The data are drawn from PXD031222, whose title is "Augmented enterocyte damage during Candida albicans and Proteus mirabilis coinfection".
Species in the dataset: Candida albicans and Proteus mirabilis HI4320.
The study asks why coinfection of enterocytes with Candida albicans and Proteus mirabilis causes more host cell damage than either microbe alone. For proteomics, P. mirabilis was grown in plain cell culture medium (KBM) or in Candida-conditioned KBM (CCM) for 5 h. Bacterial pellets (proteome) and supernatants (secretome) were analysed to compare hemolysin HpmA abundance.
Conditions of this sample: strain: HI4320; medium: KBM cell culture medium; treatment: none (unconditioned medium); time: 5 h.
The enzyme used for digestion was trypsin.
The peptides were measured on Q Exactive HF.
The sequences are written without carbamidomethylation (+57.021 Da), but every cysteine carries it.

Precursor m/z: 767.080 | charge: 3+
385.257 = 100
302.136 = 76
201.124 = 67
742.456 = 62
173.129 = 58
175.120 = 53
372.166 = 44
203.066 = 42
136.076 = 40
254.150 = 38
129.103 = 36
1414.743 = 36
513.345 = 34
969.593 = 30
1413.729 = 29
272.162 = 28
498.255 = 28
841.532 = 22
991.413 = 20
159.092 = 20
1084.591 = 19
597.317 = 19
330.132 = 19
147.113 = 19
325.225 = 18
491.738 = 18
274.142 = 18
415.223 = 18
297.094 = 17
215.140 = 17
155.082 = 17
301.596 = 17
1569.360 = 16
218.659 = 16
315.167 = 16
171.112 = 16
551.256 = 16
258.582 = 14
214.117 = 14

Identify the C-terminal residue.
R = arginine.

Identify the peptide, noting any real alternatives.
SDVLTVATVNSQDQVTQKPLR 99%

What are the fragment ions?
y1 at 175.120, y3 at 385.257, y4 at 513.345, y6 at 742.456, y7 at 841.532, y8 at 969.593, y9 at 1084.591, y12 at 1413.729, b2 at 203.066, b3 at 302.136, b4 at 415.223, b5-18 at 498.255, b6-18 at 597.317, a3 at 274.142, internal VA at 171.112, internal TV-28 at 173.129, internal TV at 201.124, internal VN at 214.117, internal LT at 215.140, internal TVA-18 at 254.150, internal TVA at 272.162, internal TVN at 315.167, y12+i at 1414.743

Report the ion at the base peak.
At m/z 385.257 the ion is y3, which denotes the last 3 residues (PLR), charge 1+.

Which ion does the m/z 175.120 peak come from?
m/z 175.120 = y1; the last residue (R), charge 1+.

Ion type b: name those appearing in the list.
b2, b3 and b4.

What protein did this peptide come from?
DNA-binding protein Fis (fis, B4EX21, Proteus mirabilis), residues 8 to 28.